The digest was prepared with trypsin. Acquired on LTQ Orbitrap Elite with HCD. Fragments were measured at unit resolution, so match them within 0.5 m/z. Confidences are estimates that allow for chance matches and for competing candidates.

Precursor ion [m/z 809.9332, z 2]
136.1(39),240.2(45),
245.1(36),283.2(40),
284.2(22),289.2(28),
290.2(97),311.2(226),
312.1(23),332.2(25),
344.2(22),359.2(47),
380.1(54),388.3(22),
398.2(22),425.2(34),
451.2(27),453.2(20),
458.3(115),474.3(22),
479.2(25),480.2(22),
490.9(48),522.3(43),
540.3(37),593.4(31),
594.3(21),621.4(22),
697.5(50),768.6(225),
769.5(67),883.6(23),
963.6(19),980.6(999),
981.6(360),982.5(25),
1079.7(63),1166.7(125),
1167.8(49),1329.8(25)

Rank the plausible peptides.
#1 AAFYSVPDAPVIVGGR, 99%

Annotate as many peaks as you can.
136.1  Y immonium
289.2  y3
290.2  b3
388.3  y4
453.2  b4
490.9  y10++
522.3  b5-H2O
540.3  b5
621.4  b6-H2O
697.5  y7
768.6  y8
769.5  y8 iso1
883.6  y9
963.6  y10-NH3
980.6  y10
981.6  y10 iso1
1079.7  y11
1166.7  y12
1167.8  y12 iso1
1329.8  y13

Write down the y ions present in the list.
y3, y4, y7, y8, y9, y10, y11, y12 and y13.